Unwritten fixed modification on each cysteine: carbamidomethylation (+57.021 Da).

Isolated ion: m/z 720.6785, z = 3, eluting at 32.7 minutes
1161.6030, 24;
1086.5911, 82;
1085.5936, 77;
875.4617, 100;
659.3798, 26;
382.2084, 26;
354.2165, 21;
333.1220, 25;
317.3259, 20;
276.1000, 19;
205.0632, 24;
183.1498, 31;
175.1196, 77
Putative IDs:
* AGLGM[+15.9949]QAADEDPISEKEVQR [low]
Labelled peaks:
1161.6030, 24 [n/a];
1086.5911, 82 [y9+ 13C];
1085.5936, 77 [y9+];
875.4617, 100 [y7+];
659.3798, 26 [y5+];
382.2084, 26 [b5-CH4SO+];
354.2165, 21 [n/a];
333.1220, 25 [GM[+15.9949]Q internal];
317.3259, 20 [n/a];
276.1000, 19 [M[+15.9949]Q internal];
205.0632, 24 [GM[+15.9949] internal];
183.1498, 31 [n/a];
175.1196, 77 [y1+]

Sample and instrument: The sample under study is from Microbacterium sp. Sample details: strain: HG3. Peptides were generated by digestion with trypsin. Source instrument: Q Exactive HF.